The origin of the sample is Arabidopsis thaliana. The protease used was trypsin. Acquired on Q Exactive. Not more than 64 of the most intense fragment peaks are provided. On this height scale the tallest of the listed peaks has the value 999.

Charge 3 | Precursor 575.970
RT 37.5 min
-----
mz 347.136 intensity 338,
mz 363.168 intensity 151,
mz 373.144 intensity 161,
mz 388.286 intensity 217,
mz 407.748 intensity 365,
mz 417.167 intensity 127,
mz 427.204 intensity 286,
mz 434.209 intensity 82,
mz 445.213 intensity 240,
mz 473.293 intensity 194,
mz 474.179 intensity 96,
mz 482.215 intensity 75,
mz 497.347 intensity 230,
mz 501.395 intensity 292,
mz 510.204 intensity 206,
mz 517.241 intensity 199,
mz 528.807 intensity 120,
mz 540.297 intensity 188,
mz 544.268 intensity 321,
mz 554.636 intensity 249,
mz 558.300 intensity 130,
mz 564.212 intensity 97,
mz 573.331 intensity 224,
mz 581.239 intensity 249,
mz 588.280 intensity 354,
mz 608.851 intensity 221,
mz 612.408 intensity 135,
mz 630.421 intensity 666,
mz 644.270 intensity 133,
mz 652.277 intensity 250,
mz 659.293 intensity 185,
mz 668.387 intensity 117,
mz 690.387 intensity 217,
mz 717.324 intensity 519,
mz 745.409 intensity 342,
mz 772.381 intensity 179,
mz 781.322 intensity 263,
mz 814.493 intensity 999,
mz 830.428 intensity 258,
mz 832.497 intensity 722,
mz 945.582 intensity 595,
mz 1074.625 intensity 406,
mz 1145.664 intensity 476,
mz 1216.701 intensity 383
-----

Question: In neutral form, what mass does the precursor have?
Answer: The expression (m/z − 1.00728) × 3 evaluates to 1724.888 Da.

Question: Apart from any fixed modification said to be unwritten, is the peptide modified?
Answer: Modified: yes (oxidation on M1 and oxidation on W9).

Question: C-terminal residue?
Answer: K, lysine.

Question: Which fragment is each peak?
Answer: 630.421 [y5], 832.497 [y6], 945.582 [y7], 473.293 [y7++], 1074.625 [y8], 1145.664 [y9], 573.331 [y9++], 1216.701 [y10], 608.851 [y10++], 690.387 [y11++], 347.136 [b3], 510.204 [b4], 581.239 [b5], 652.277 [b6], 781.322 [b7], 612.408 [y5-H2O], 814.493 [y6-H2O], 407.748 [y6-H2O++], 528.807 [y8-H2O++], 745.409 [y12-H2O++], 517.241 [b5-CH4SO], 564.212 [b5-NH3], 588.280 [b6-CH4SO], 717.324 [b7-CH4SO], 554.636 [precursor-CH4SO+++], 363.168 [internal AQY], 445.213 [internal ELW(+15.99)]

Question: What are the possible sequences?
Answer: M(+15.99)AQYAAELW(+15.99)ELLKK
Probability correct: 90%